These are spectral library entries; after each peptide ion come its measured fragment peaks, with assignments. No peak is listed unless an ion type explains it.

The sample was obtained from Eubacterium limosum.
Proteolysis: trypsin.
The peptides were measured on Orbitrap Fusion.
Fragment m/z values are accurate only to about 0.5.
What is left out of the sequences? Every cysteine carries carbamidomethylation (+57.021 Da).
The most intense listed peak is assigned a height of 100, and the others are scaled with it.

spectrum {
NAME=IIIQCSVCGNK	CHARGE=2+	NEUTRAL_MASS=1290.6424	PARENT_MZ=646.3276
mass/charge | norm. int. (%) | ion
611.22 | 100 | b5-NH3+
1065.51 | 28 | y9+
824.35 | 26 | y7+
628.50 | 24 | b5+
637.30 | 23 | parent-H2O++
952.47 | 15 | y8+
478.43 | 9 | y4+
1066.42 | 9 | y9+ M+1
318.27 | 8 | y3+
}
Reliability: 0.99

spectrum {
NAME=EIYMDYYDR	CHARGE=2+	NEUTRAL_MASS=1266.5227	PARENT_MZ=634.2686
mass/charge | norm. int. (%) | ion
731.36 | 100 | y5+
513.41 | 69 | y7++
616.30 | 67 | y4+
453.28 | 62 | y3+
625.48 | 49 | parent-H2O++
862.37 | 47 | y6+
1025.45 | 45 | y7+
797.41 | 39 | b6-H2O+
388.16 | 38 | b3-H2O+
732.35 | 31 | y5+ M+1
519.26 | 30 | b4-H2O+
1026.47 | 24 | y7+ M+1
863.43 | 16 | y6+ M+1
290.15 | 15 | y2+
617.27 | 15 | y4+ M+1
454.33 | 10 | y3+ M+1
960.49 | 10 | b7-H2O+
798.45 | 9 | b6-H2O+ M+1
243.25 | 7 | b2+
}
Reliability: 0.99